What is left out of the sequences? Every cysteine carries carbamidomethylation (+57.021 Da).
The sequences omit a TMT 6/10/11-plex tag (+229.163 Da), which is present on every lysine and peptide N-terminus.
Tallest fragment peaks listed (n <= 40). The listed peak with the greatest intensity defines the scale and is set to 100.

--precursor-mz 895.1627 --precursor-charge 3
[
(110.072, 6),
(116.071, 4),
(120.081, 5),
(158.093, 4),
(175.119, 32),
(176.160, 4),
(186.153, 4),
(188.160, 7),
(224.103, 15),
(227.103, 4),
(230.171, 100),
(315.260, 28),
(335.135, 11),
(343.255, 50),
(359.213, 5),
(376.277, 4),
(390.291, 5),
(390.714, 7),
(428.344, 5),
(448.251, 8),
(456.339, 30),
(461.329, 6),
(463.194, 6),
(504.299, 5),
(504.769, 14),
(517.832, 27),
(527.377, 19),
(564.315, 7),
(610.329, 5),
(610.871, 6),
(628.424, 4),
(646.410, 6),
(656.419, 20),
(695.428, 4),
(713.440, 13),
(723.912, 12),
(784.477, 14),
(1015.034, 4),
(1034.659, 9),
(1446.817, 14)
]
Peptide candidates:
  IIAEGAN[Ammonia-loss]GPTTPEADKIFLER	70%
  something else	30%
Measured neutral mass: 2682.466 Da
Fragment annotation:
y1 +R 175.12
y4 +FLE 564.32
y6 +KI 1034.66
y6^2+ 517.83
y10 1446.82
y10^2+ 723.91
b1 +I 343.26
b2 +I 456.34
b3 +A 527.38
b4 +E 656.42
b5 +G 713.44
b6 +A 784.48
y1-NH3 158.09
b5-H2O 695.43
a1 315.26
a2 428.34
a4 628.42
PE internal 227.10
Imm-F 120.08
tag ion 230.17

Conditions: The sample is from Mus musculus. Experimental condition: strain: C57BL/6 background; material: tibialis anterior muscle; health: mixed: healthy and Duchenne muscular dystrophy models; multiplexed genotypes: wild type, mdx, mdx52 (3 mice each); fraction: IEF fraction 45. Enzymatic digestion was performed using trypsin. These are HCD spectra acquired on Q Exactive.